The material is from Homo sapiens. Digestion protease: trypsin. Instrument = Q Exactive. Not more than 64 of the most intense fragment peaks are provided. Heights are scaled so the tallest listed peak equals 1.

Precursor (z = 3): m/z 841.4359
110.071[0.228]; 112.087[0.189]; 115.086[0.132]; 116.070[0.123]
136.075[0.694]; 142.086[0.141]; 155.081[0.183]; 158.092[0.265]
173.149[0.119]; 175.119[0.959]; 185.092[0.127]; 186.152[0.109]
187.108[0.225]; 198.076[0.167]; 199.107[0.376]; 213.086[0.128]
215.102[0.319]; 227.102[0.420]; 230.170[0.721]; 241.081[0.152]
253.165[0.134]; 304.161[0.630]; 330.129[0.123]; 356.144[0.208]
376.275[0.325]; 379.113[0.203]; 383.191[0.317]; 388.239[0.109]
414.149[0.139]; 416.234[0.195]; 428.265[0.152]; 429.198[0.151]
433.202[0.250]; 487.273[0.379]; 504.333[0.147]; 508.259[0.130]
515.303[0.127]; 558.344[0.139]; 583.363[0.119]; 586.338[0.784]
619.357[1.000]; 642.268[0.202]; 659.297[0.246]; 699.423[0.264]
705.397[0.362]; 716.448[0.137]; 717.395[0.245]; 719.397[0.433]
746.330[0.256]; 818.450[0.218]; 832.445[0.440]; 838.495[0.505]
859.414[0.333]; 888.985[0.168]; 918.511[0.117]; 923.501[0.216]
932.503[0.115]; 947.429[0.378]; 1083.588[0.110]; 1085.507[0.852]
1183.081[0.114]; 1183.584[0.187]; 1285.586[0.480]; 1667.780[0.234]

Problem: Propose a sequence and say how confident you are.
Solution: (+229.16)-GEAVLRPGLDAEPELSPEEQ(+0.98)R - almost certain

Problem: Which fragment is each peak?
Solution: 112.087 [imm R-NH3] | 155.081 [int PG] | 158.092 [y1-NH3] | 175.119 [y1] | 185.092 [int SP] | 199.107 [int EP-CO] | 227.102 [int EP] | 230.170 [whole tag] | 304.161 [y2] | 356.144 [int EPE] | 383.191 [int PGLD] | 388.239 [a2] | 416.234 [b2] | 428.265 [b6²⁺] | 429.198 [int LDAE] | 433.202 [y3] | 487.273 [b3] | 558.344 [a4] | 586.338 [b4] | 619.357 [b10²⁺] | 642.268 [y5-NH3] | 659.297 [y5] | 699.423 [b5] | 719.397 [b12²⁺] | 746.330 [y6] | 832.445 [b14²⁺] | 838.495 [b6-NH3] | 859.414 [y7] | 888.985 [b15²⁺] | 923.501 [b16-H2O²⁺] | 932.503 [b16²⁺] | 1085.507 [y9] | 1285.586 [y11] | 1667.780 [y15]

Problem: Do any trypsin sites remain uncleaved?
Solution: None present.